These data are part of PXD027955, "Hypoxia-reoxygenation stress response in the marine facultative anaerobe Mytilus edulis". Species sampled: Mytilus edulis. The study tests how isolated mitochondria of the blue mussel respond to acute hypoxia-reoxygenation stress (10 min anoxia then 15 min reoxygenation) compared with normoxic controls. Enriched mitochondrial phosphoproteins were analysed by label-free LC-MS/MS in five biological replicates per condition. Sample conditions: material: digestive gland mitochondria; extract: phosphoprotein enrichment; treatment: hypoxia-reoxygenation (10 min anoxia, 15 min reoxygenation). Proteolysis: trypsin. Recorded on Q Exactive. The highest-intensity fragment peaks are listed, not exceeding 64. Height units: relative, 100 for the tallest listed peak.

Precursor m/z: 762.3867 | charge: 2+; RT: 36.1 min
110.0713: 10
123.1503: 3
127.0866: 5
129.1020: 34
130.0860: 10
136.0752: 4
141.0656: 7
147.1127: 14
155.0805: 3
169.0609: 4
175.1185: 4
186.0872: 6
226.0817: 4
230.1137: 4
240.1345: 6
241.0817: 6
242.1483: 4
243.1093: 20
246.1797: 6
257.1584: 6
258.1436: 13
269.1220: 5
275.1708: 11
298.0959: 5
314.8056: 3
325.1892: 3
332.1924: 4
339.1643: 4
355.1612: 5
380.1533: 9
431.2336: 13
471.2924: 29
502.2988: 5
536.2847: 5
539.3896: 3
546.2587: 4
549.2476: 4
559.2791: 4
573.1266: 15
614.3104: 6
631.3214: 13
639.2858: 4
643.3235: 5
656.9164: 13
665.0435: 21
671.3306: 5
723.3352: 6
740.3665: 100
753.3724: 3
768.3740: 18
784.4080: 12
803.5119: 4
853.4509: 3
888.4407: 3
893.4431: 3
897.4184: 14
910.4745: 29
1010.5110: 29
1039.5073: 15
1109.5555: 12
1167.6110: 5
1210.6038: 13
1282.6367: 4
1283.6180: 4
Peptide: ANGASILEHC[Carbamidomethyl]PVQK
Estimated probability: 75%
Alternatives: ANGATVLEHC[Carbamidomethyl]PVQK (10%)
Precursor neutral mass: 1522.759 Da
What each peak is (top candidate):
129.1020,y1-H2O
471.2924,y4
1010.5110,y8
243.1093,b3
768.3740,y6
897.4184,y7
147.1127,y1
258.1436,y2-NH3
1210.6038,y10
631.3214,y5
275.1708,y2
110.0713,H immonium
130.0860,y1-NH3
257.1584,y2-H2O
186.0872,b2
169.0609,b2-NH3
226.0817,b3-NH3
753.3724,prec-H2O(2+)
325.1892,int PVQ
893.4431,b9